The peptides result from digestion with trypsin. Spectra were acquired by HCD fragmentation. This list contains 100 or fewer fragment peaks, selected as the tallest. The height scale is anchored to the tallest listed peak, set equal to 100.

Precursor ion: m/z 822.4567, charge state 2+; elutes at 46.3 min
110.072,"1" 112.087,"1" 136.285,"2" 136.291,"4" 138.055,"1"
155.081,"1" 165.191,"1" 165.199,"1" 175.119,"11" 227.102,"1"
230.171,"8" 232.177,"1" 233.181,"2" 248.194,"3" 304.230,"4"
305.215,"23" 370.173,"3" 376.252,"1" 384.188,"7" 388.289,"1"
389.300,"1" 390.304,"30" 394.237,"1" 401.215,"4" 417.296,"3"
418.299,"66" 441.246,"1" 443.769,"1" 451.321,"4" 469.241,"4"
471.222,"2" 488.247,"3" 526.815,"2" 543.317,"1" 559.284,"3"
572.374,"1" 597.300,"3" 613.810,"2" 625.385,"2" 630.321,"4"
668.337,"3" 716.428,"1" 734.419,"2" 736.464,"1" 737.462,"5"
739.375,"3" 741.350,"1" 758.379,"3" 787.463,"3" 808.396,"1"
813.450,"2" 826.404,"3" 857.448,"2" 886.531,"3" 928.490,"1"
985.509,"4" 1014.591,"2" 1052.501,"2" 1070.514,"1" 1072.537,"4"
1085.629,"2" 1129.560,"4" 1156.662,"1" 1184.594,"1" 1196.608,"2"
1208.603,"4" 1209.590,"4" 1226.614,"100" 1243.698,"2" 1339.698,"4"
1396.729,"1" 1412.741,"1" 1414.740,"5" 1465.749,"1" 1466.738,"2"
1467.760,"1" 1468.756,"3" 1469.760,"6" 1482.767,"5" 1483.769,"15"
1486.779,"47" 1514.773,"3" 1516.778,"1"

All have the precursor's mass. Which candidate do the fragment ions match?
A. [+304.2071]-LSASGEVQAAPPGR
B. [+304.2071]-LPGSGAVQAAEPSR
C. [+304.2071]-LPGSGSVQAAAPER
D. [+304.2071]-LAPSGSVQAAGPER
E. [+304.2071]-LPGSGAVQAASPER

The answer is E. Ion types: b and y; matched: 4 for A, 20 for B, 12 for C, 6 for D and 22 for E.

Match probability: 99%
Marked peaks: 112.087 is Imm-R-NH3, 155.081 is internal-PG, 175.119 is y1, 227.102 is internal-PE, 305.215 is intact tag, 370.173 is internal-PGSGA, 384.188 is y3-NH3, 390.304 is a1, 401.215 is y3, 418.299 is b1, 469.241 is internal-PGSGAV, 471.222 is y4-NH3, 488.247 is y4, 559.284 is y5, 572.374 is b3, 613.810 is y13^2, 630.321 is y6, 716.428 is b5, 741.350 is y7-NH3, 758.379 is y7, 787.463 is b6, 813.450 is precursor-H2O^2, 857.448 is y8, 886.531 is b7, 928.490 is y9, 985.509 is y10, 1014.591 is b8, 1072.537 is y11, 1085.629 is b9, 1129.560 is y12, 1156.662 is b10, 1208.603 is y13-H2O, 1209.590 is y13-NH3, 1226.614 is y13, 1243.698 is b11